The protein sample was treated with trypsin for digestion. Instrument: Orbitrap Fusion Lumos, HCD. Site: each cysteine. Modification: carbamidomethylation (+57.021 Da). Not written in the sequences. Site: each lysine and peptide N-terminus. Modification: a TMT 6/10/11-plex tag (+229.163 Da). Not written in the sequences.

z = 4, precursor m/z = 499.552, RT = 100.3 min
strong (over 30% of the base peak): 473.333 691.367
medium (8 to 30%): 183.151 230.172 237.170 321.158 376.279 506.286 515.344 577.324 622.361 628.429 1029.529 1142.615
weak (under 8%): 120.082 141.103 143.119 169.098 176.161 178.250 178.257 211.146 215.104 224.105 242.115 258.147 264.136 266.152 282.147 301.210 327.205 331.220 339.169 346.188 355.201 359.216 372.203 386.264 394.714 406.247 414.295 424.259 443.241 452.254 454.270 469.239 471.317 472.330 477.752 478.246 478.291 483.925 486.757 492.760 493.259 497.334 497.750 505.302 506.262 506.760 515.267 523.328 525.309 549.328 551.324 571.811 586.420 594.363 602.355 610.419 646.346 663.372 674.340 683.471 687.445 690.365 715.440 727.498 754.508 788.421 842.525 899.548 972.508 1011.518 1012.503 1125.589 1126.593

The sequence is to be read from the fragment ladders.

From precursor m/z 499.552 and charge 4+, the neutral mass comes to 1994.179 Da.

y series read C-terminus first; origin at water plus a proton (19.018):
y1 376.279: +357.261 = K(+229.16)
y2 473.333: +97.054 = P
y3 586.420: +113.087 = L/I
y4 683.471: +97.051 = P
y5 754.508: +71.037 = A
MH+ exceeds the last y ion by 1240.68, corresponding to residues left unassigned

The b ions, taken from the N-terminus, build up from a proton (1.007):
b1 359.216: +358.209 = E with the terminal +229.16
b2 506.286: +147.070 = F
b3 577.324: +71.038 = A
b4 691.367: +114.043 = N
b5 788.421: +97.054 = P
b7 972.508: +184.087 = tentatively P + S, order unknown
b8 1029.529: +57.021 = G
b9 1142.615: +113.086 = L/I

The complement of y 754.508 lies 99.07 from b 1142.615: V

These singly charged ions give only part of the sequence: EFANP{184.087}GLVAPLPK. L = Leu or Ile.

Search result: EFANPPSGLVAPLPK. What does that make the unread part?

PS accounts for the 184.087 gap (calc. 184.085).
Total: 1994.161 Da calculated, 1994.179 Da from the precursor.

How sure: 0.99
Peak annotations: 473.333 -> y2, 691.367 -> b4, 376.279 -> y1, 237.170 -> y2^2+, 1029.529 -> b8, 577.324 -> b3, 230.172 -> intact tag, 183.151 -> int(PL-CO), 506.286 -> b2, 1142.615 -> b9, 452.254 -> int(PPSGL), 359.216 -> b1, 663.372 -> a4, 1012.503 -> b8-NH3, 683.471 -> y4, 551.324 -> int(PPSGLV), 339.169 -> int(PPSG), 264.136 -> int(PPS-H2O), 211.146 -> int(PL), 242.115 -> int(PSG), 282.147 -> int(PPS), 355.201 -> int(PSGL), 120.082 -> immonium F, 586.420 -> y3, 169.098 -> int(AP), 1011.518 -> b8-H2O, 224.105 -> int(PSG-H2O), 788.421 -> b5, 478.291 -> a2, 331.220 -> a1, 674.340 -> b4-NH3, 549.328 -> a3, 754.508 -> y5, 1126.593 -> b9-NH3 M+1, 258.147 -> int(SGL), 972.508 -> b7, 525.309 -> int(PSGLVA), 1125.589 -> b9-NH3, 141.103 -> int(AP-CO), 454.270 -> int(PSGLV)